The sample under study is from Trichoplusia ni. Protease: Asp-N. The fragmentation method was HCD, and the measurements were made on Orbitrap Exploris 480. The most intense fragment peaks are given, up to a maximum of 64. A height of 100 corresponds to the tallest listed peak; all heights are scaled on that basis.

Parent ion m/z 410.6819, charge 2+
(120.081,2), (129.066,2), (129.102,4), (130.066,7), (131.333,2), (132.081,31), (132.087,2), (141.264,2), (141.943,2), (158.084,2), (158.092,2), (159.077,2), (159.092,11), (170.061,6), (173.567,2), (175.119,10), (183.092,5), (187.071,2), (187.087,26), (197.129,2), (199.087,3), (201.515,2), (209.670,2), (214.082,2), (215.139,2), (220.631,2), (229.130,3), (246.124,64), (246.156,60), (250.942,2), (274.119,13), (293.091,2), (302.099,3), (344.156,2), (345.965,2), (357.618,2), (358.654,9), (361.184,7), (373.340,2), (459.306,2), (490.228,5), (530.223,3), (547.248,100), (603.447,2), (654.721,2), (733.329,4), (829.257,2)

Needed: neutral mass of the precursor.
The value is 819.349 Da, the product of (m/z − 1.00728) and 2.

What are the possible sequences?
#1 SWGEDAR (99%)

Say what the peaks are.
- y5, 547.248
- a2, 246.124
- y2, 246.156
- b2, 274.119
- immonium W, 159.092
- y1, 175.119
- y6-NH3 2+, 358.654
- y3, 361.184
- y4, 490.228
- y6, 733.329
- y5-NH3, 530.223
- GED internal, 302.099
- y2-NH3, 229.130
- y3-NH3, 344.156
- GE-CO internal, 159.077
- y1-NH3, 158.092
- GE internal, 187.071

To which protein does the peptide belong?
Uncharacterized protein LOC113496765 (LOC113496765, A0A7E5VU75), residues 869 to 875; the same sequence is also encoded elsewhere (other genes: 1).

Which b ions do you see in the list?
b2.

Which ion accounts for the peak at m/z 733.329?
m/z: 733.329 | Ion: y6 | Description: the last 6 residues (WGEDAR), charge 1+